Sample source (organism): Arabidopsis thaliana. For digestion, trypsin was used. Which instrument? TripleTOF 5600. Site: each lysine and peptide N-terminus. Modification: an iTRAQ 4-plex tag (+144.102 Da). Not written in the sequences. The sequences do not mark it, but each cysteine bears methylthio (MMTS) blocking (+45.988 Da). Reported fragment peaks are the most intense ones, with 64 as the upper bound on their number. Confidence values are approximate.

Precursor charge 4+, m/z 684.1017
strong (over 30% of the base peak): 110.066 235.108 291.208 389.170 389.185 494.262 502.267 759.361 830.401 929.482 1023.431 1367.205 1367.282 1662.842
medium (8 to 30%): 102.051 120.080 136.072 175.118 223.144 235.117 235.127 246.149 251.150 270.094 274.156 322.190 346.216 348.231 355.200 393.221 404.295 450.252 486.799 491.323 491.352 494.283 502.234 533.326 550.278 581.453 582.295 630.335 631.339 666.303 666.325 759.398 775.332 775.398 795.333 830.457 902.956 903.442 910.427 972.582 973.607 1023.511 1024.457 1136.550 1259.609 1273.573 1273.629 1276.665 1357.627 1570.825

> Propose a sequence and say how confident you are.
- EDIQEAVPHLLAHINNEGDTAFR - 99%

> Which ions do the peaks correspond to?
120.08: immonium F, 175.12: y1, 274.16: b1, 322.19: y2, 389.19: b2, 393.22: y3, 502.27: b3, 582.30: b9(2+), 630.34: b10-NH3(2+), 666.33: y6, 759.36: b5, 830.40: b6, 902.96: y16(2+), 929.48: b7, 1023.43: y9, 1136.55: y10, 1273.57: y11, 1276.67: b10, 1570.83: y14

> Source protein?
EMB2765 (AXX17_At2g35650, A0A178VV92), residues 528 to 550 (other genes whose proteins hold it: 4).

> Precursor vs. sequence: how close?
Against the calculated m/z of 684.0983, the error is +5.0 ppm.

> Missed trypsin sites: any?
Missed cleavages: none.